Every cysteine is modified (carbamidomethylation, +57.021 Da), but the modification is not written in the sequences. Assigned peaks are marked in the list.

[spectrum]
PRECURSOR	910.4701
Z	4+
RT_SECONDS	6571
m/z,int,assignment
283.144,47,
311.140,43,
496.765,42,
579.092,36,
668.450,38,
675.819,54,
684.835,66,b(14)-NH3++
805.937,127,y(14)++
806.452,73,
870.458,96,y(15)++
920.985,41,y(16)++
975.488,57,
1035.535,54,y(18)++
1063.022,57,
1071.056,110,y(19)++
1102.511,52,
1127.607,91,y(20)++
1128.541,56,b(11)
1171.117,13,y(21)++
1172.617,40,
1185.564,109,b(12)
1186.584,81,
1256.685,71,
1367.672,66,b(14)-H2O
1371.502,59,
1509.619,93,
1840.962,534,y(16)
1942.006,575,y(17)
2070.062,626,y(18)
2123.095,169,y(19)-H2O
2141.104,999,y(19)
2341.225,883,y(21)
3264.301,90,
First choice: GLTQASRNANDGISIAQTTEGALNEINNNLQRVR (highly likely, 90%)
Mods: none
Monoisotopic mass: 3637.8521 Da
Mass error: -0.2 ppm
Share of listed intensity explained: 83%
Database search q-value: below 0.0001
Observed mass: 3637.851 Da
Residues whose order the peaks leave open: G1-D11, G21-R34

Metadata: The sample is from Salmonella enterica subsp. enterica serovar Typhimurium str. 14028S. The study examines how Salmonella Typhimurium adapts its proteome to growth outside the host, combining nutrient-rich (LB) or minimal (PCN) medium with growth temperatures from 8 °C to 37 °C. Whole-cell lysates of wild-type cultures at late-log phase were analysed by label-free quantification, with three biological replicates per condition. Each lower temperature was compared with 37 °C in the same medium. Experimental condition: strain: 14028s (NCTC 12023); genotype: wild type; material: whole cell lysate; treatment: growth temperature 20 °C; medium: LB medium. The enzyme used for digestion was trypsin. Measured on Q Exactive.